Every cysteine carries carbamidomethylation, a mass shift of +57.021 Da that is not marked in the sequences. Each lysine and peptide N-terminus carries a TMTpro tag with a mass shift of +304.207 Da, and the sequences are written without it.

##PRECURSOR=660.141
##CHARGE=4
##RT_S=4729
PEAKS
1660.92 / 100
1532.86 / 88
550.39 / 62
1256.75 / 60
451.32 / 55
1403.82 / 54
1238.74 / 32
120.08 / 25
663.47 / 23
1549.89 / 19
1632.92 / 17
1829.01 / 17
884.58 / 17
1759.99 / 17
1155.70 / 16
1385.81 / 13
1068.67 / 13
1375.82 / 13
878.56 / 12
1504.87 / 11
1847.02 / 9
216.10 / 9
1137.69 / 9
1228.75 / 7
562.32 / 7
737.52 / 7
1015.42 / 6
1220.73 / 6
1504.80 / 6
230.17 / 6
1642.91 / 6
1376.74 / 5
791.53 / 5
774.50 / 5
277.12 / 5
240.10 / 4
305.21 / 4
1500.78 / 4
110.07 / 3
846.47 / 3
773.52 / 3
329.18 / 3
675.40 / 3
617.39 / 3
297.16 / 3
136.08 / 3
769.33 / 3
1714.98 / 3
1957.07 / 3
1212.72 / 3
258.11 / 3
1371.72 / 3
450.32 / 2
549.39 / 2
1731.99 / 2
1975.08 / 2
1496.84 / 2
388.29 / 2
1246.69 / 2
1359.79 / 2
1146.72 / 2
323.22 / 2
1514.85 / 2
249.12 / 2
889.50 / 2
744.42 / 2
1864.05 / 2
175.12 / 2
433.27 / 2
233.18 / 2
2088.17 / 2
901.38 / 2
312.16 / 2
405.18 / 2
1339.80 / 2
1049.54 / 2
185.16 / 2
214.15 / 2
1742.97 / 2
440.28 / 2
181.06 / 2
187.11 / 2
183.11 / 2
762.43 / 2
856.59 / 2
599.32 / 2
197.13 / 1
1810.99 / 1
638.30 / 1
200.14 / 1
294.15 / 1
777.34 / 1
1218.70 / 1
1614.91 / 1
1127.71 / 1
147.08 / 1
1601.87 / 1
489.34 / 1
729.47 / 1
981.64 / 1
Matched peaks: [(120.08, "Imm-F"), (187.11, "int(VS)"), (216.10, "int(SQ)"), (240.10, "int(EQ-H2O)"), (249.12, "int(TF)"), (258.11, "int(EQ)"), (277.12, "int(FE)"), (305.21, "intact tag"), (329.18, "int(SQL)"), (405.18, "int(FEQ)"), (451.32, "y1"), (550.39, "y2"), (663.47, "y3"), (737.52, "b1"), (773.52, "y4-H2O"), (774.50, "y4-NH3"), (791.53, "y4"), (856.59, "a2"), (878.56, "y5"), (884.58, "b2"), (981.64, "b3"), (1068.67, "b4"), (1127.71, "a5"), (1137.69, "b5-H2O"), (1155.70, "b5"), (1228.75, "a6"), (1238.74, "b6-H2O"), (1256.75, "b6"), (1375.82, "a7"), (1385.81, "b7-H2O"), (1403.82, "b7"), (1504.87, "a8"), (1514.85, "b8-H2O"), (1532.86, "b8"), (1632.92, "a9"), (1642.91, "b9-H2O"), (1660.92, "b9"), (1731.99, "a10"), (1742.97, "b10-NH3"), (1759.99, "b10"), (1829.01, "b11-H2O"), (1847.02, "b11"), (1957.07, "b12-H2O"), (1975.08, "b12"), (2088.17, "b13")]
Suggested sequence: KFPSSTFEQVSQLVK (prob. 99%)
Modifications: only the fixed ones
Formula: C103[13C]21H200N22[15N]6O33
Monoisotopic mass: 2636.5359 Da
Share of listed intensity explained: 83%
Bonds covered: 14 of 14
Protein match: Vitamin D-binding protein (Gc, P04276)
Protein positions: 51-65
Organism: Rattus norvegicus
Precursor neutral mass: 2636.535 Da

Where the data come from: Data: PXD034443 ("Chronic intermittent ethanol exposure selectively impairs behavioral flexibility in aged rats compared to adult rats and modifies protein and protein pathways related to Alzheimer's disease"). The biological source of the sample is Rattus norvegicus. Recorded for this sample: material: hippocampus; time: young adult (8 weeks old at start); tmt mix: ethanol gavage and water gavage rats; fraction: 19. Cleavage enzyme: trypsin. The instrument in this experiment was Q Exactive HF.